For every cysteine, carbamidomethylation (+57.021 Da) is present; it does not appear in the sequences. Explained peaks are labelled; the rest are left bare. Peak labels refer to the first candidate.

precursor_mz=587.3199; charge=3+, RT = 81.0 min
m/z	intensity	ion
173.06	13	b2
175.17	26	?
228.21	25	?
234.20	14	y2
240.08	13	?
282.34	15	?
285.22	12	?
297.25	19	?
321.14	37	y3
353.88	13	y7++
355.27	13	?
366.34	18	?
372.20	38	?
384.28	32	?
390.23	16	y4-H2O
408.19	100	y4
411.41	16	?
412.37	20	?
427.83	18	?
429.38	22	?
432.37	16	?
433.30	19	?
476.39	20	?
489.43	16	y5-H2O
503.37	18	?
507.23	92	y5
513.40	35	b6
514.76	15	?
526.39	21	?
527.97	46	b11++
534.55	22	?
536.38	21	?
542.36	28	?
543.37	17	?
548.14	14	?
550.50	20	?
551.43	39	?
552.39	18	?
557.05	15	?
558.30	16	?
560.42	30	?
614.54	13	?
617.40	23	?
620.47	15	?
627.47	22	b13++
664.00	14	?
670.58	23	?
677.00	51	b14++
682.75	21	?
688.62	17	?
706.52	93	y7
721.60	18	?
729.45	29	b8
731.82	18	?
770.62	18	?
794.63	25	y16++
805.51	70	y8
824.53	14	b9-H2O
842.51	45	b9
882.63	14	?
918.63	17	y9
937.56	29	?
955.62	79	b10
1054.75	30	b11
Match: TAGPSVSELIVQAVSSSK (prob. 0.99)
Mods: none | Formula: C75H130N20O28 | Precursor mass error: +0.9 ppm | Protein match: H1.1 linker histone, cluster member (H1-1, A0AC11D1V3) | Residues: 38-55 | Protein's organism: Ovis aries | Measured neutral mass: 1758.938 Da

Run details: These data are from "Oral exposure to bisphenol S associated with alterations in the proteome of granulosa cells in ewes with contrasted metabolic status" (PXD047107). This one is from Ovis aries. Conditions of this sample: strain: Ile-de-France; material: granulosa cells from preovulatory follicles; fraction: gel band 3. Protein cleavage by trypsin. The peptides were measured on LTQ Orbitrap Velos. Expect fragment mass errors of up to 0.5 m/z.